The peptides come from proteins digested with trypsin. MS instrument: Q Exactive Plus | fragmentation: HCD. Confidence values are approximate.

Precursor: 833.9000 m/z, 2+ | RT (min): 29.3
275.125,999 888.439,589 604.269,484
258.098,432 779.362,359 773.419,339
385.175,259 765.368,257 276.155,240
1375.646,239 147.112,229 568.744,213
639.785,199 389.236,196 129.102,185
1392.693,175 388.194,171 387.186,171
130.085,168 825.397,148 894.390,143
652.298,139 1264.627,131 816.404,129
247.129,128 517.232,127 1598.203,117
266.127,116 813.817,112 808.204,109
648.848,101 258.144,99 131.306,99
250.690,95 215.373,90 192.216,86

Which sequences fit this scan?
HHQNYVN(+0.98)GANAALEK, 99%

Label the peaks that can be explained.
275.125 → b(2)
888.439 → y(9)
604.269 → b(11)^2
779.362 → b(6)
773.419 → y(8)
385.175 → b(3)-H2O
765.368 → y(14)^2
276.155 → y(2)
1375.646 → y(13)-NH3
147.112 → y(1)
568.744 → b(10)^2
639.785 → b(12)^2
389.236 → y(3)
129.102 → y(1)-H2O
1392.693 → y(13)
130.085 → y(1)-NH3
825.397 → p-NH3^2
894.390 → b(7)
1264.627 → y(12)
247.129 → a(2)
517.232 → b(4)
266.127 → internal HQ
258.144 → y(2)-H2O

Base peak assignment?
m/z 275.125 is identified as b(2), representing the first 2 residues (HH), charge 1+.

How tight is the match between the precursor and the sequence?
The deviation from the calculated m/z of 833.9002 is -0.3 ppm.